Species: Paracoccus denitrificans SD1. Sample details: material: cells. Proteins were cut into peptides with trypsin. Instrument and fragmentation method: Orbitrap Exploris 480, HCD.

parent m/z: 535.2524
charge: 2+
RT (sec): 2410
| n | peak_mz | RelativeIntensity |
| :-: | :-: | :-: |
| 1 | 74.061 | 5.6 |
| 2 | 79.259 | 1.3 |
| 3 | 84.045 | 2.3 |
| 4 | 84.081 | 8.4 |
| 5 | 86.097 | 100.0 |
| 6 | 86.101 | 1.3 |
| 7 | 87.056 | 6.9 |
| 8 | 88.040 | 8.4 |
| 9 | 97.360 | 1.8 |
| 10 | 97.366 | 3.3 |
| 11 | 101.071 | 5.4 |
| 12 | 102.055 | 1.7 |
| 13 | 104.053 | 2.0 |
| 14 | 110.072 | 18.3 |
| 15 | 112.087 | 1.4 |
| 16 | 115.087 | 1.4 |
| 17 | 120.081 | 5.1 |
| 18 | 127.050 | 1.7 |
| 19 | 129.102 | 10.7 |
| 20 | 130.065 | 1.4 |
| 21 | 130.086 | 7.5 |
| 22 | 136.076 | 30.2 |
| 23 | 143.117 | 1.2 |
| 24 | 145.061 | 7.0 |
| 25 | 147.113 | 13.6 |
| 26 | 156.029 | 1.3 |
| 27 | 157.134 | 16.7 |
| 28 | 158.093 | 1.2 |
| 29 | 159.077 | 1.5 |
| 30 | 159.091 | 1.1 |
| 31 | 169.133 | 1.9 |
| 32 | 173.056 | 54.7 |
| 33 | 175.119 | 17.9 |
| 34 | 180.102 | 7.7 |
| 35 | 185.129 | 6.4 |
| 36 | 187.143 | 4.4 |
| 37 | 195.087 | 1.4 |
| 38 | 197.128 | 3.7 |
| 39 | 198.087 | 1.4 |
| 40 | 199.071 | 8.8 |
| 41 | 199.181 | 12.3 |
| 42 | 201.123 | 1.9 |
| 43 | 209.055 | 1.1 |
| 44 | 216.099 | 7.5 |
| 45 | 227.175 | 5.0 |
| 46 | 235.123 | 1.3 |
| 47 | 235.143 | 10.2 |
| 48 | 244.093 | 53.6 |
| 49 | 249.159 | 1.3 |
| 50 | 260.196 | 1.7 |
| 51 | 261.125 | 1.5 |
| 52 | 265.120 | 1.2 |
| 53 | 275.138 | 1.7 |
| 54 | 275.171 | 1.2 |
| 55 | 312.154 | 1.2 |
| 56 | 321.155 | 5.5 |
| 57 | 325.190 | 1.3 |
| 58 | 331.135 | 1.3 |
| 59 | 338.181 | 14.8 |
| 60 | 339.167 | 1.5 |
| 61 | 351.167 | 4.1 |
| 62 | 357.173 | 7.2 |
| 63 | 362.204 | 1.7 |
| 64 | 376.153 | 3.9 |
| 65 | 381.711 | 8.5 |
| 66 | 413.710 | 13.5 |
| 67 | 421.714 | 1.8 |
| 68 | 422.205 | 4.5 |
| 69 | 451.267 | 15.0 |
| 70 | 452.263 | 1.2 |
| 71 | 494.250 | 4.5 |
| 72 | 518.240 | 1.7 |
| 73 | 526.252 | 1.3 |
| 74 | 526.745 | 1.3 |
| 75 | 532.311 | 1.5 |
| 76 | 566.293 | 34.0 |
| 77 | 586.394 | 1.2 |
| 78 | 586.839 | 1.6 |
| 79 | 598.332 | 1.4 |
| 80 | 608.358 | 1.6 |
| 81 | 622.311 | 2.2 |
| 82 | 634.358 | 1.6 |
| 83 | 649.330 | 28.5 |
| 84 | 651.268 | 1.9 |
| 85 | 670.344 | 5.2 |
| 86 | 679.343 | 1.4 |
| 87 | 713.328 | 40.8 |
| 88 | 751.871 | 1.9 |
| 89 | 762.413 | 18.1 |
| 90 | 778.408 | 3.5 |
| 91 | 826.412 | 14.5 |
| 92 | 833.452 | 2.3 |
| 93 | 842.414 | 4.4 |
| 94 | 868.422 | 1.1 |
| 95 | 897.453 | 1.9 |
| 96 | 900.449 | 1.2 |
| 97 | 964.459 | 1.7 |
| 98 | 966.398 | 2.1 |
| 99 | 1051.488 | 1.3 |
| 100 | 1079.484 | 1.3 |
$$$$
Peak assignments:
| m/z | ion |
|---|---|
| 175.12 | y1 |
| 338.18 | y2 |
| 451.27 | y3 |
| 566.29 | y4 |
| 713.33 | y5 |
| 826.41 | y6 |
| 413.71 | y6 2+ |
| 897.45 | y7 |
| 173.06 | b2 |
| 244.09 | b3 |
| 357.17 | b4 |
| 158.09 | y1-NH3 |
| 321.16 | y2-NH3 |
| 275.14 | y4-NH3 2+ |
| 649.33 | y5-CH4SO |
| 762.41 | y6-CH4SO |
| 381.71 | y6-CH4SO 2+ |
| 833.45 | y7-CH4SO |
| 339.17 | b4-H2O |
| 88.04 | a1 |
| 145.06 | a2 |
| 216.10 | a3 |
| 526.25 | prec-H2O 2+ |
| 526.75 | prec-NH3 2+ |
| 157.13 | internal AL-CO |
| 185.13 | internal AL |
| 261.13 | internal LM[Oxidation] |
| 376.15 | internal LM[Oxidation]D |
| 86.10 | L/I immonium |
| 104.05 | M immonium |
| 112.09 | R-NH3 immonium |
| 136.08 | Y immonium |
Possible identities:
* DGALM[Oxidation]DIYR: 0.99
Molecular formula: C45H72N12O16S | Theoretical neutral mass: 1068.4910 Da | Precursor error: -0.7 ppm | Share of listed intensity explained: 69% | Cleavages seen: 7 of 8 | Protein match: DNA-directed RNA polymerase subunit beta (rpoB, A1B015) | Location: 384-392